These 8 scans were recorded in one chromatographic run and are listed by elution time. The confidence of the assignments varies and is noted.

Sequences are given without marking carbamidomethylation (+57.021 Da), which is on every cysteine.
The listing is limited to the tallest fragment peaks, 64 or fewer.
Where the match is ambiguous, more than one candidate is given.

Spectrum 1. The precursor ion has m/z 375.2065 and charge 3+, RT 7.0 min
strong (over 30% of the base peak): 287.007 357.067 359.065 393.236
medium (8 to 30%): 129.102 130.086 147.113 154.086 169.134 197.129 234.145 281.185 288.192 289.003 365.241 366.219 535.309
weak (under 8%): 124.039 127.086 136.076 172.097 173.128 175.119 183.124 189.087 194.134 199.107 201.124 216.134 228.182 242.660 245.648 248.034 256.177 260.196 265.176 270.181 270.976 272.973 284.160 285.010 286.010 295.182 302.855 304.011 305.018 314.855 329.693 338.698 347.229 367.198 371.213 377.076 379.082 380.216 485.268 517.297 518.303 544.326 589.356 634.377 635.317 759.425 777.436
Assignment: DLYAAESIIK via the M+1 peak, very low, 30%
Matched peaks:
129.102: y1-H2O
147.113: y1
130.086: y1-NH3
366.219: y7++
295.182: y5++
201.124: a2
136.076: imm. Y
589.356: y5
260.196: y2

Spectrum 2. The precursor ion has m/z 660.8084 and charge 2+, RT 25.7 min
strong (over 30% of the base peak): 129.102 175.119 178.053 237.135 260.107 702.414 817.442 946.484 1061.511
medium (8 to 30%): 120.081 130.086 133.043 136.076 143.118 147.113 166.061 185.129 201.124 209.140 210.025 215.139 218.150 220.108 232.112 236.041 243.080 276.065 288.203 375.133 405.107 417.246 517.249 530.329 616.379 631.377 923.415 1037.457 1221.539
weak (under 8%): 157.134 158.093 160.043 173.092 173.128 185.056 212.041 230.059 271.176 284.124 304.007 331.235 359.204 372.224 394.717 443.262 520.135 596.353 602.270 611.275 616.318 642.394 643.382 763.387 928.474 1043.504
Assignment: VCDEDATLELR, very high, 99%
PTMs: only the fixed ones | Share of listed intensity explained: 50% | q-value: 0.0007 | Protein: Glucosamine-6-phosphate deaminase 2 (GNPDA2, Q8TDQ7) | Location: 238-248
Matched peaks:
1061.511: y9
175.119: y1
817.442: y7
702.414: y6
946.484: y8
260.107: b2
288.203: y2
631.377: y5
276.065: int CD
232.112: a2
133.043: imm. C(cam)
530.329: y4
1221.539: y10
375.133: b3
417.246: y3
405.107: int CDE
215.139: int TL
611.275: y10++
271.176: y2-NH3
520.135: int CDED
173.092: int AT
1043.504: y9-H2O
602.270: y10-H2O++
928.474: y8-H2O
158.093: y1-NH3

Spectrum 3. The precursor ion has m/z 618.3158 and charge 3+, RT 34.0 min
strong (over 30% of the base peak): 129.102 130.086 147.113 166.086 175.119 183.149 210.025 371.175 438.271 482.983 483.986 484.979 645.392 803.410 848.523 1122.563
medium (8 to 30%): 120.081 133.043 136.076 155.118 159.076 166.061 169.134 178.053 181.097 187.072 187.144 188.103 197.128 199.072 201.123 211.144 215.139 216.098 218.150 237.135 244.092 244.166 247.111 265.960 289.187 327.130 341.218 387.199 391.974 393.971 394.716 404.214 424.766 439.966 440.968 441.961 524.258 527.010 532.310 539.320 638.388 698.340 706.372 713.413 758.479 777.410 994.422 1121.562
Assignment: PVNHGASSEDTLLKDAAK, very high, 99%
PTMs: none | Share of listed intensity explained: 22% | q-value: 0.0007 | Protein: Ubiquitin carboxyl-terminal hydrolase isozyme L1 (UCHL1, P09936) | Location: 182-199
Matched peaks:
129.102: y1-H2O
147.113: y1
130.086: y1-NH3
645.392: y6
169.134: a2
532.310: y5
197.128: b2
404.214: y4
289.187: y3
218.150: y2
758.479: y7
994.422: b10
201.123: y2-NH3

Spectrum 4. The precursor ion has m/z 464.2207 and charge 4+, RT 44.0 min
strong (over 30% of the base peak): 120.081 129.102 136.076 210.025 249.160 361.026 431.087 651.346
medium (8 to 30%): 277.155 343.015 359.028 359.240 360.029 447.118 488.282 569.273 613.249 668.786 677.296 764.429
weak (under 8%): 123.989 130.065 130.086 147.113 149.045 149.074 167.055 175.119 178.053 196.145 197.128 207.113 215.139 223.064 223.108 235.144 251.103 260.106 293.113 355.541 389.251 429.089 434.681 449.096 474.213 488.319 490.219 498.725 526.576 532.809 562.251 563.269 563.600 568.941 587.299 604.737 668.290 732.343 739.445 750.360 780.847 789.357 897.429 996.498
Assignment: unidentified

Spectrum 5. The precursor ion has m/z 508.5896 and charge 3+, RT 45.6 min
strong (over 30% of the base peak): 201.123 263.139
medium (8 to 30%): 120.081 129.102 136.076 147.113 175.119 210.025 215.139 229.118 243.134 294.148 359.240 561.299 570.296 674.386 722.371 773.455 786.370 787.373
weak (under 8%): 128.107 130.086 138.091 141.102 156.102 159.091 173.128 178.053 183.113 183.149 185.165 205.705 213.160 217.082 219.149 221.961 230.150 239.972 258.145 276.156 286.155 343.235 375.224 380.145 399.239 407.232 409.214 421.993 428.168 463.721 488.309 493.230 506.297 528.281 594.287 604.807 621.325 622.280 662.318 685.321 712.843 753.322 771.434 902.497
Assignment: VTDQGVMPLSDALR with a sodium ion in place of a proton (+21.982 Da); the site is not settled, high, 90%
Protein: NACHT, LRR and PYD domains-containing protein 5 (NLRP5, P59047) | Location: 906-919
Matched peaks:
201.123: b2
561.299: y5
674.386: y6
359.240: y3
175.119: y1
753.322: b7
712.843: y13++
183.113: b2-H2O
173.128: a2
662.318: y12++
622.280: b6
771.434: y7
594.287: a6

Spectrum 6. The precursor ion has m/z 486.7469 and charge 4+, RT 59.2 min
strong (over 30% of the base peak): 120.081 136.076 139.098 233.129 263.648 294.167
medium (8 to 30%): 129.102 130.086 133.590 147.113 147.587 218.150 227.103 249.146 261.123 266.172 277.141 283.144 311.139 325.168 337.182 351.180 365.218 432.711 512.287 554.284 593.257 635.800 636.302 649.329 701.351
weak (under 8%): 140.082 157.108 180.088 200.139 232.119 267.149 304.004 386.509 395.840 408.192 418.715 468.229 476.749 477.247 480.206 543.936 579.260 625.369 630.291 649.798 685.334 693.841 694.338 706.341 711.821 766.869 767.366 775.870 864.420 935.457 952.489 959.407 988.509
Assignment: EAGRPLEMAVSEPEASAAK via the M+1 peak, low, 50% / PEVNTLTAENKLWDDAK, very low, 5%
Matched peaks, taking the likeliest candidate:
129.102: y1-H2O
218.150: y2
147.113: y1
130.086: y1-NH3
636.302: b12++ isotope
635.800: b12++
337.182: y7++
775.870: b15-NH3++
988.509: y10
200.139: y2-H2O

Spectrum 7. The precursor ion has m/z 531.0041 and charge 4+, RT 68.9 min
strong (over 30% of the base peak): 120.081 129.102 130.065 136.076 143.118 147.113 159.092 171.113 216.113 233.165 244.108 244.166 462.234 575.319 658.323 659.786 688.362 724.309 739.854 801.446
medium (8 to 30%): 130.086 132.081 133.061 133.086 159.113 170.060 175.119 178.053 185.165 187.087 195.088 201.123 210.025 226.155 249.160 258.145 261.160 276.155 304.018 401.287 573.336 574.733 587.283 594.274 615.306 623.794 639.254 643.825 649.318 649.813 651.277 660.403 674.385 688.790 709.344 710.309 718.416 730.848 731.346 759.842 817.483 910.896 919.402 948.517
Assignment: AVIGSTYMLTQDEVLWEK with a calcium ion in place of two protons (+37.947 Da) (unlocalised), low, 40%
Matched peaks:
143.118: a2
136.076: imm. Y
129.102: y1-H2O
159.092: imm. W
462.234: y3
147.113: y1
171.113: b2
575.319: y4
130.086: y1-NH3
919.402: y15++
258.145: y2-H2O
276.155: y2
674.385: y5
910.896: y15-NH3++

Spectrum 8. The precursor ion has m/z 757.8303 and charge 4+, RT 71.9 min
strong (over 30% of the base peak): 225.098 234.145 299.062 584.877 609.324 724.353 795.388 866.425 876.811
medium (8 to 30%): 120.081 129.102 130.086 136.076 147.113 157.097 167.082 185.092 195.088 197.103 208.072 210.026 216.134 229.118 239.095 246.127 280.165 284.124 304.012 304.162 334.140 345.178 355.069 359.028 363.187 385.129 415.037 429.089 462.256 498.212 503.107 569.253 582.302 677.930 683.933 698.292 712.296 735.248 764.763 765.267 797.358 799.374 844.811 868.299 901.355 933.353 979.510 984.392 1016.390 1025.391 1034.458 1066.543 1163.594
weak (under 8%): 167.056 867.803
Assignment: SHCIAEVENDEM[Oxidation]PADLPSLAADFVESK and a potassium ion in place of a proton (+37.956 Da), position not fixed by the fragments, high, 90%
Protein: Albumin (ALB, P02768) | Location: 311-337
Matched peaks:
225.098: b2
866.425: y8
795.388: y7
876.811: b15++
724.353: y6
234.145: y2
609.324: y5
698.292: b6
385.129: b3
363.187: y3
1066.543: y10
1016.390: b18-H2O++
1163.594: y11
345.178: y3-H2O
979.510: y9
582.302: y11++
120.081: imm. F
933.353: b16++
462.256: y4
129.102: y1-H2O
797.358: b7
185.092: int PS
569.253: b5
868.299: b15-NH3++
229.118: int EV
197.103: a2
498.212: b4
1025.391: b18++
167.082: int PS-H2O
157.097: int PS-CO
130.086: y1-NH3
334.140: int ADF
216.134: y2-H2O
284.124: int PAD
147.113: y1
867.803: b15-H2O++

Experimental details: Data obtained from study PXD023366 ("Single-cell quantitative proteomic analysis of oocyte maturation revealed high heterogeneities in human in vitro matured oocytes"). The sample originates from Homo sapiens. Conditions of this sample: material: oocyte (single cell); time: germinal vesicle stage; treatment: none (immature). enzyme=trypsin. Run on Q Exactive HF, fragmented with HCD.